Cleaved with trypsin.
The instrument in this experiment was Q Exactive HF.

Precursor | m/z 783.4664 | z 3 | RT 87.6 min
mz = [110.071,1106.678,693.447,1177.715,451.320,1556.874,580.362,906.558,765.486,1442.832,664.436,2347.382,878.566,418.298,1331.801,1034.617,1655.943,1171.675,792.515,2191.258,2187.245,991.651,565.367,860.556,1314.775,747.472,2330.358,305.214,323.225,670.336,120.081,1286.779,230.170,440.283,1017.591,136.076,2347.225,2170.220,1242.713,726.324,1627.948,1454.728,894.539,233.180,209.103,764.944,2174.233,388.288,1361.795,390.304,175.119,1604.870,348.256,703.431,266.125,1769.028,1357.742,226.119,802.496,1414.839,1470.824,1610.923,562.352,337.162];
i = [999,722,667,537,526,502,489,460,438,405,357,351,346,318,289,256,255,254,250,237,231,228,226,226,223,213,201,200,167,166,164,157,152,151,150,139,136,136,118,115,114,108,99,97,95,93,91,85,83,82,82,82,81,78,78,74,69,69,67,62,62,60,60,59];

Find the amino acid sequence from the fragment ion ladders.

The precursor, m/z 783.4664 with charge state 3+, has neutral mass 2347.377 Da.

y ions in order from the C-terminus, measured from water plus a proton (19.018):
y1 451.320: +432.302 = K(+304.21)
y2 580.362: +129.042 = E
y3 693.447: +113.085 = L/I
y4 792.515: +99.068 = V
y5 906.558: +114.043 = N
y6 1034.617: +128.059 = Q
y7 1171.675: +137.058 = H
y8 1242.713: +71.038 = A
y9 1357.742: +115.029 = D
y10 1470.824: +113.082 = L/I
Remaining mass between the last y ion and MH+: 877.56 = unidentified residues

We read the b series from the N-terminus, starting from a proton (1.007):
b1 418.298: +417.291 = L/I with the terminal +304.21
b2 565.367: +147.069 = F
b3 664.436: +99.069 = V
b4 765.486: +101.050 = T
b5 878.566: +113.080 = L/I
b6 991.651: +113.085 = L/I
b7 1106.678: +115.027 = D
b8 1177.715: +71.037 = A
b9 1314.775: +137.060 = H
b10 1442.832: +128.057 = Q
b11 1556.874: +114.042 = N
b12 1655.943: +99.069 = V
b13 1769.028: +113.085 = L/I
Spacing between the final b ion and MH+ minus water: 561.35 = maybe E + K(+304.21); order not shown

The peptide [+304.2071]-LFVTLLDAHQNVIEK[+304.2071] is the match, with a theoretical mass of 2347.376 Da. Telling L from I takes more than these masses.

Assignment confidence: 99%
Assigned peaks: 110.07 [immonium H]; 120.08 [immonium F]; 209.10 [int. AH]; 266.13 [int. HQ]; 305.21 [intact tag]; 337.16 [int. AHQ]; 390.30 [a(1)]; 418.30 [b(1)]; 451.32 [y(1)]; 562.35 [y(2)-18]; 565.37 [b(2)]; 580.36 [y(2)]; 664.44 [b(3)]; 693.45 [y(3)]; 747.47 [b(4)-18]; 765.49 [b(4)]; 792.52 [y(4)]; 860.56 [b(5)-18]; 878.57 [b(5)]; 906.56 [y(5)]; 991.65 [b(6)]; 1017.59 [y(6)-17]; 1034.62 [y(6)]; 1106.68 [b(7)]; 1171.68 [y(7)]; 1177.72 [b(8)]; 1242.71 [y(8)]; 1286.78 [a(9)]; 1314.78 [b(9)]; 1357.74 [y(9)]; 1414.84 [a(10)]; 1442.83 [b(10)]; 1470.82 [y(10)]; 1556.87 [b(11)]; 1627.95 [a(12)]; 1655.94 [b(12)]; 1769.03 [b(13)]